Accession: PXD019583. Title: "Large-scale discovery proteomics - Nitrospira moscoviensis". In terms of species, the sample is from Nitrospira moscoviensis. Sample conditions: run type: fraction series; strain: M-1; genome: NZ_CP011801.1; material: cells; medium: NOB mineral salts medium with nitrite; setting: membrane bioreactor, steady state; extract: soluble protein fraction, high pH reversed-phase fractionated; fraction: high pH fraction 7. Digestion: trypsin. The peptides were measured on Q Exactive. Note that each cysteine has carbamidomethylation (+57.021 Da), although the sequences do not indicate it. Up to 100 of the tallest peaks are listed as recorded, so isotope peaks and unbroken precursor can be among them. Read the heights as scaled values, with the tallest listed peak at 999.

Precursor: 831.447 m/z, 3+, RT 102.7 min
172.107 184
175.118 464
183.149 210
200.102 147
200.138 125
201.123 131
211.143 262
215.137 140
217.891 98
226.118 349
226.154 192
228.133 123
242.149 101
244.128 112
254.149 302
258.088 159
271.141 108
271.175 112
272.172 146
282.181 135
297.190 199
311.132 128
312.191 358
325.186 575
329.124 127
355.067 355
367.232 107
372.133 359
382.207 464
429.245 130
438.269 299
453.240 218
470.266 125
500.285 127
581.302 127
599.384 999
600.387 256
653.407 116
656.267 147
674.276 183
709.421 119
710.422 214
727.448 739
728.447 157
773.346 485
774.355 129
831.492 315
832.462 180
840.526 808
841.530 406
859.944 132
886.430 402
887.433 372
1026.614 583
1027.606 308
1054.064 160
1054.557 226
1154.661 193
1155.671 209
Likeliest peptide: EGFDPGAVIPGVQAQWIQPLTIR - 90%
Mods: none
Formula: C115H178N30O32
Calculated mass: 2491.3223 Da
Explained intensity: 72%
Organism: Nitrospira moscoviensis
Residues the ladder does not order: E1-A7, P10-A14, P19-I22
Peak assignments: 175.118 y1, 599.384 y5, 727.448 y6, 840.526 y7, 1026.614 y8, 1154.661 y9, 674.276 b7, 773.346 b8, 886.430 b9, 271.175 y2-NH3, 709.421 y6-H2O, 710.422 y6-NH3, 656.267 b7-H2O, 172.107 internal QA-CO, 183.149 internal IP-CO, 200.102 internal QA, 200.138 internal VQ-CO, 211.143 internal IP, 215.137 internal LT, 226.118 internal QP, 228.133 internal VQ, 242.149 internal IQ, 254.149 internal PGV, 312.191 internal PLT, 325.186 internal PGAV, 367.232 internal VIPG, 382.207 internal PGVQ, 438.269 internal PGAVI, 581.302 internal PGVQAQ, 600.387 y5 isotope, 728.447 y6 isotope, 774.355 b8 isotope, 841.530 y7 isotope, 887.433 b9 isotope, 1155.671 y9 isotope